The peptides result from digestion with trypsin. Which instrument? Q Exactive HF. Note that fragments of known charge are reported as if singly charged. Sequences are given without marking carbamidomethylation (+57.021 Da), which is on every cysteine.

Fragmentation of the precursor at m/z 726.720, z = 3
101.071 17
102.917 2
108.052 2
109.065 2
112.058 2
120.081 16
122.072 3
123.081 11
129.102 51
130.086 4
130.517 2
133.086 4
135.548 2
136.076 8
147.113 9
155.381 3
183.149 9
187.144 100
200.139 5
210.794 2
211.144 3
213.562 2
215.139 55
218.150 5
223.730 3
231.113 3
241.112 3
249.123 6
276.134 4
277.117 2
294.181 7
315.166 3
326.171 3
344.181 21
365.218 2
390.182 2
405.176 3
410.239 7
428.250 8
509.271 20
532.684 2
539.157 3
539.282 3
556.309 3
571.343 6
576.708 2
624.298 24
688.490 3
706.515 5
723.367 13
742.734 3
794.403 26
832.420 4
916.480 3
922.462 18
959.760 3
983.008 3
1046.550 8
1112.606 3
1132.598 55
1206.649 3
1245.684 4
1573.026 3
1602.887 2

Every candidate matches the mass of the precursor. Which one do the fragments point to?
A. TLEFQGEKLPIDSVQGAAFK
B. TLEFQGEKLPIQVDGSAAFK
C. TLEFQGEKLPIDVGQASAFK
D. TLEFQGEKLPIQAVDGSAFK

D, peptide TLEFQGEKLPIQAVDGSAFK. Matching the b and y ions to the spectrum gives 9 for A, 10 for B, 10 for C and 13 for D.

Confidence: confident, 99%
Peaks accounted for:
a2 187.144
b2 215.139
y11 1132.598
y1-18 129.102
y8 794.403
y6 624.298
b3 344.181
y5 509.271
y9 922.462
immonium Q 101.071
immonium F 120.081
y7 723.367
y1 147.113
int LP-28 183.149
int GEKL 428.250
b9 1046.550
int PIQA 410.239
y2 294.181
int EF-28 249.123
y12 1245.684
int FQ 276.134
y1-17 130.086
int EFQ 405.176
int GEK 315.166
int LP 211.144
b3-18 326.171
int EF 277.117
y3 365.218